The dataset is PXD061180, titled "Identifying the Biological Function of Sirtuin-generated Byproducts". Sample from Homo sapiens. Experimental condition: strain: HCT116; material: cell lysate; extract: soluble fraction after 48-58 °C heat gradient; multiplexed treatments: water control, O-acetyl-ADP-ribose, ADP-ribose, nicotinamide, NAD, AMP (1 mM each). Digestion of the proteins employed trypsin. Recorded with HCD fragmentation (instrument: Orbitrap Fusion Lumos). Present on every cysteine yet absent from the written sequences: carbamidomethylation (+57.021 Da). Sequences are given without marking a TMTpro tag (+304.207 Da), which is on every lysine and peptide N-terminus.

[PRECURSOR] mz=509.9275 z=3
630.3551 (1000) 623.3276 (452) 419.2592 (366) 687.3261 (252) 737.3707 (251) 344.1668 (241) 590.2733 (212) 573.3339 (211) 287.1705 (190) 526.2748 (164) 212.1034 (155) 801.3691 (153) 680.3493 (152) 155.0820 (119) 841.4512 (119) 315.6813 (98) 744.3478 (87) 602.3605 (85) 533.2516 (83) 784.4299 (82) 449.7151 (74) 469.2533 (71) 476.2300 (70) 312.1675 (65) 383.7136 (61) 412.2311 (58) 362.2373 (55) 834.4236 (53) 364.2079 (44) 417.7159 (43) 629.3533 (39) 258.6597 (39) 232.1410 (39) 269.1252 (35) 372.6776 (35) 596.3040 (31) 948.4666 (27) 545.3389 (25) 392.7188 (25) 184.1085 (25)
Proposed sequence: GGPGGPGGPGGPM(ox)GR (0.99)
Matched intensity: 90%
Backbone bonds with an ion: 11 of 14
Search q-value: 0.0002
Source protein: RNA-binding protein EWS (EWSR1, Q01844)
Protein positions: 472-486
Organism: Homo sapiens
Measured neutral mass: 1526.761 Da
Order taken from the database: P3-G4, P12-M13, G14-R15
Peak annotations: 630.3551 -> b5+; 623.3276 -> y7-CH4SO+; 419.2592 -> b2+; 687.3261 -> y7+; 737.3707 -> y9-CH4SO+; 344.1668 -> y7++; 590.2733 -> y6+; 573.3339 -> b4+; 526.2748 -> y6-CH4SO+; 212.1034 -> GPG internal; 801.3691 -> y9+; 680.3493 -> y8-CH4SO+; 155.0820 -> GP internal; 841.4512 -> b8+; 744.3478 -> y8+; 602.3605 -> a5+; 533.2516 -> y5+; 784.4299 -> b7+; 449.7151 -> y10++; 469.2533 -> y5-CH4SO+; 476.2300 -> y4+; 312.1675 -> y7-CH4SO++; 412.2311 -> y4-CH4SO+; 362.2373 -> b1+; 834.4236 -> y10-CH4SO+; 417.7159 -> y10-CH4SO++; 232.1410 -> y2+; 269.1252 -> GPGG internal; 372.6776 -> y8++; 948.4666 -> y12-CH4SO+; 545.3389 -> a4+